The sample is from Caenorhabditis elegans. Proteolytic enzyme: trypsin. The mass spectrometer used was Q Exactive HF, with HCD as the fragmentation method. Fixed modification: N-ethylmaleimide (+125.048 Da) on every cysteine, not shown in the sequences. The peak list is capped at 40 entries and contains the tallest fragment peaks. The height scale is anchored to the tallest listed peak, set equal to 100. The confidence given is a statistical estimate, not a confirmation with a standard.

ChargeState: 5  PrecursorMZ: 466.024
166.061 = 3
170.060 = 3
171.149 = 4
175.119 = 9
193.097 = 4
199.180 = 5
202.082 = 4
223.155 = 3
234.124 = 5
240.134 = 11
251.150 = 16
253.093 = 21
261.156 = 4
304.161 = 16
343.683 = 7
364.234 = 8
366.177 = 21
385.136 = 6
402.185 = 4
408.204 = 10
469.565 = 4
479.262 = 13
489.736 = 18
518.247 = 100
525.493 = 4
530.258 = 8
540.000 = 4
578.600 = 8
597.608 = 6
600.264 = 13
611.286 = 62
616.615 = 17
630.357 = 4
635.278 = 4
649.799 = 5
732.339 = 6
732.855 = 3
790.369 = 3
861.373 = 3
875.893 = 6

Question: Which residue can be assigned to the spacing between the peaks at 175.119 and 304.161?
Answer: The spacing comes out at 129.042. That corresponds to glutamate (E), residue mass 129.043.

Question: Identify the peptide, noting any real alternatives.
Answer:
#1 ILHDPGDDK(+114.04)WGYERPEER (0.95)

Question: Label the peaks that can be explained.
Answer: 175.12: y(1); 199.18: a(2); 223.16: LH-CO internal; 240.13: b(4)++; 251.15: LH internal; 253.09: HD internal; 304.16: y(2); 343.68: y(5)++; 364.23: b(3); 366.18: LHD internal; 385.14: DPGD internal; 408.20: y(6)++; 479.26: b(4); 489.74: y(7)++; 518.25: y(8)++; 530.26: y(4); 611.29: y(9)++; 616.62: y(14)+++; 875.89: y(13)++

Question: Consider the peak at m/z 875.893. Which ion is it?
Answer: Identity of m/z 875.893: y(13)++ - the last 13 residues (GDDKWGYERPEER), charge 2+.

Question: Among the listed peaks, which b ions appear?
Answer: b3 and b4.